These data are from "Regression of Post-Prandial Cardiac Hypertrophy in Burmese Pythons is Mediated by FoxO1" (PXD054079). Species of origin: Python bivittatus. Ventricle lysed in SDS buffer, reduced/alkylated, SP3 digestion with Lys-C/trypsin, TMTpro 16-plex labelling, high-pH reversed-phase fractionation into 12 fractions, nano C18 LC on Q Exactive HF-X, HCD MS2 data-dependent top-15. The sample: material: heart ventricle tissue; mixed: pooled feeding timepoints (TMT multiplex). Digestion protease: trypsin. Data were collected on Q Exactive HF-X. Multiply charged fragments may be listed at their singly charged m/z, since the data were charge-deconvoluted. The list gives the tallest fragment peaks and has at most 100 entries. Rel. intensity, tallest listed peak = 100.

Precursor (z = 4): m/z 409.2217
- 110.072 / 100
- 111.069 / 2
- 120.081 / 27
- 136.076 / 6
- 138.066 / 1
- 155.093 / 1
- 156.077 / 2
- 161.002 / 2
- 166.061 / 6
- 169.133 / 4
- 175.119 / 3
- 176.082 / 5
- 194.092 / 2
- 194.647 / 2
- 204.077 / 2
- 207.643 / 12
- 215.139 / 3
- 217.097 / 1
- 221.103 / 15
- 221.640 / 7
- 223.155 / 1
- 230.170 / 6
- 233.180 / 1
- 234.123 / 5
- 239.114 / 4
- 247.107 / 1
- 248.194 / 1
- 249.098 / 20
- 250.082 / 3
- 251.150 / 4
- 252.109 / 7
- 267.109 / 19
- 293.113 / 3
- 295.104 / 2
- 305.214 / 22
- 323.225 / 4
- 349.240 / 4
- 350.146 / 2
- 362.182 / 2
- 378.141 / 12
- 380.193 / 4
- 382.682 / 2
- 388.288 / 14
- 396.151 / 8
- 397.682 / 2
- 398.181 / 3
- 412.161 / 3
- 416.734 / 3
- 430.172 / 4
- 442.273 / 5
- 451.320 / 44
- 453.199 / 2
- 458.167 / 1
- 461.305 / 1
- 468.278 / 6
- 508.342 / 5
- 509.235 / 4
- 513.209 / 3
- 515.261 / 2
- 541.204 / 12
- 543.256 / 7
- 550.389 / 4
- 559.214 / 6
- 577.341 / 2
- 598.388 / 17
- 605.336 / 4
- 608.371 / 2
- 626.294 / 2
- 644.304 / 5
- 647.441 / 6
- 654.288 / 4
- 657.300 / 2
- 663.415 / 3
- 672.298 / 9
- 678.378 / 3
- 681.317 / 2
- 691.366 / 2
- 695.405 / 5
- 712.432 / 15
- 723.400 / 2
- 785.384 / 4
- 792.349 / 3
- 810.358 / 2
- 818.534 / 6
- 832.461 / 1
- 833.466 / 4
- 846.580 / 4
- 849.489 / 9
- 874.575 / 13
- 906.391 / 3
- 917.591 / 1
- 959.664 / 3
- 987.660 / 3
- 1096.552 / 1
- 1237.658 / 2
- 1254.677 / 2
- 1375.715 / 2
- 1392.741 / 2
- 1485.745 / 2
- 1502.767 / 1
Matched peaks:
| m/z | ion |
|---|---|
| 451.320 | y1 +K[TMTpro] |
| 598.388 | y2 +F |
| 712.432 | y3 +N |
| 849.489 | y4 +H |
| 1254.677 | y7 +EYI |
| 380.193 | b3 +LEH |
| 509.235 | b4 +E |
| 672.298 | b5 +Y |
| 785.384 | b6 +I |
| 695.405 | y3-NH3 |
| 832.461 | y4-NH3 |
| 416.734 | y4-NH3 2+ |
| 1237.658 | y7-NH3 |
| 1502.767 | y9-H2O |
| 362.182 | b3-H2O |
| 654.288 | b5-H2O |
| 215.139 | a2 |
| 644.304 | a5 |
| 223.155 | internal IH-CO |
| 239.114 | internal EH-CO |
| 249.098 | internal EH-H2O |
| 251.150 | internal IH |
| 252.109 | internal HN |
| 267.109 | internal EH |
| 293.113 | internal EY |
| 378.141 | internal EHE-H2O |
| 396.151 | internal EHE |
| 412.161 | internal HEY-H2O |
| 430.172 | internal HEY |
| 543.256 | internal HEYI |
| 559.214 | internal EHEY |
| 110.072 | H immonium |
| 120.081 | F immonium |
| 136.076 | Y immonium |
| 305.214 | intact tag |
Potential peptides:
  LEHEYIHNFK[TMTpro] | 0.98
Formula: C70[13C]7H113N17[15N]2O20; Precursor error: -0.5 ppm; Bonds covered: 7 of 9; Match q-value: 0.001; Residues whose order the peaks leave open: L1-H3